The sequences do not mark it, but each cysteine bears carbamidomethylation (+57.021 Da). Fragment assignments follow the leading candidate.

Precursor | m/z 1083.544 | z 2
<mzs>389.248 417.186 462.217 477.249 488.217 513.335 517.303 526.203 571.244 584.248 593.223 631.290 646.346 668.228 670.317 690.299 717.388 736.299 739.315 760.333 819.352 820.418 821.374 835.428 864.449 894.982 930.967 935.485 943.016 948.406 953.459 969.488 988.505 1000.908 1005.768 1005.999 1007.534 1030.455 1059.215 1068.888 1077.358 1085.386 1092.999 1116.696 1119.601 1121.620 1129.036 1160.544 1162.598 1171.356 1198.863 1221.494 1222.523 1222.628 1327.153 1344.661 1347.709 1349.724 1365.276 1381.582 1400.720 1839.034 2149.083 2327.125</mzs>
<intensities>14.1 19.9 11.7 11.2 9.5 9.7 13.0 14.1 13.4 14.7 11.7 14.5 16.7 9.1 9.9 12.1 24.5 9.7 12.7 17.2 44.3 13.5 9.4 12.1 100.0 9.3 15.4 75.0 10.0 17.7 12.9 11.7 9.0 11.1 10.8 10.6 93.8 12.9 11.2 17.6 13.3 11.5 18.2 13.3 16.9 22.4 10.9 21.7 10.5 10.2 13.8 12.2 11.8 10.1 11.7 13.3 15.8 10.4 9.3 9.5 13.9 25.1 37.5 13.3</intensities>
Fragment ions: 389.248 = y3 +TLR, 517.303 = y4 +Q, 646.346 = y5 +E, 717.388 = y6 +A, 864.449 = y7 +F, 935.485 = y8 +A, 1119.601 = y10 +LA, 1347.709 = y12 +EV, 417.186 = b4, 488.217 = b5 +A, 690.299 = b7 +TT, 819.352 = b8 +E, 948.406 = b9 +E, 1160.544 = b11 +VL, 988.505 = y9-18, 930.967 = y17-18^2, 571.244 = b6-18
Peptide matches:
#1 GVMEATTEEVLAAFAEQTLR (confidence 0.99)
Formula: C93H152N24O33S
Calculated mass: 2165.0674 Da
Bond coverage: 13 of 19
Taxon: Mus musculus
Neutral mass: 2165.073 Da
Residues the ladder does not order: G1-E4, T18-R20

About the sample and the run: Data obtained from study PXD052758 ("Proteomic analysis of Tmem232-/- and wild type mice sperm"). organism=Mus musculus. Recorded for this sample: material: sperm from caudal epididymis; time: 8 weeks old; multiplexed genotypes: Tmem232 knockout and wild type. For digestion, trypsin was used. Spectra were acquired on timsTOF Pro. Fragments with a clear isotope pattern were recalculated as singly charged ions.